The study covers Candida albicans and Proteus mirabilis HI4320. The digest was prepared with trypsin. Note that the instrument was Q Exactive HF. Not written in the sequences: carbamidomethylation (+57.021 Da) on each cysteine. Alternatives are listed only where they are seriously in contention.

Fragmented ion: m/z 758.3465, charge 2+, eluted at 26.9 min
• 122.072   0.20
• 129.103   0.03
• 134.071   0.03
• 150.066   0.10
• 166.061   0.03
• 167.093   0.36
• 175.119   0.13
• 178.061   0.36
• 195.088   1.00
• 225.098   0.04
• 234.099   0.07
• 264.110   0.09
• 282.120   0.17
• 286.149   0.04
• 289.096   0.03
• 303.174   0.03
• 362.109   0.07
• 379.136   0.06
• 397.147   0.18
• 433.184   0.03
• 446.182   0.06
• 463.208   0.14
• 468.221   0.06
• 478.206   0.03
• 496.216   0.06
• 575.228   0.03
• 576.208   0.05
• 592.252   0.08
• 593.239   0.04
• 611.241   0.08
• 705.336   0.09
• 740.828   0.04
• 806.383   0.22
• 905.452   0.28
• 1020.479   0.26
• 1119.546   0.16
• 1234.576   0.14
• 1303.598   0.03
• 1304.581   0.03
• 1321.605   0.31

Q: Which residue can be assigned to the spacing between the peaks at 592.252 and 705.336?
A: The two peaks differ by 113.084; this matches leucine or isoleucine (L/I), residue mass 113.084.

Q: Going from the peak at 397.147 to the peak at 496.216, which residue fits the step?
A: The separation is 99.069, consistent with valine (V) at residue mass 99.068.

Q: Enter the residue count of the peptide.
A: The peptide is 13 residues long.

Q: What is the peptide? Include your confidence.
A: GHSDVDVTLECQR, 0.99

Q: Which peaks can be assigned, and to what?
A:
* 167.09 = a2+
* 175.12 = y1+
* 195.09 = b2+
* 225.10 = int(HS)
* 264.11 = b3-H2O+
* 282.12 = b3+
* 286.15 = y2-NH3+
* 289.10 = int(CQ)
* 303.17 = y2+
* 379.14 = b4-H2O+
* 397.15 = b4+
* 446.18 = y3-NH3+
* 463.21 = y3+
* 468.22 = a5+
* 478.21 = b5-H2O+
* 496.22 = b5+
* 575.23 = y4-NH3+
* 592.25 = y4+
* 611.24 = b6+
* 705.34 = y5+
* 806.38 = y6+
* 905.45 = y7+
* 1020.48 = y8+
* 1119.55 = y9+
* 1234.58 = y10+
* 1303.60 = y11-H2O+
* 1304.58 = y11-NH3+
* 1321.61 = y11+

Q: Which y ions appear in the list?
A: y1, y2, y3, y4, y5, y6, y7, y8, y9, y10 and y11.

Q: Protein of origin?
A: Large ribosomal RNA subunit accumulation protein YceD (PMI0856, B4ETC4, Proteus mirabilis), residues 63 to 75.

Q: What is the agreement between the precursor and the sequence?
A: Calculated m/z: 758.3465; error: +0.1 ppm.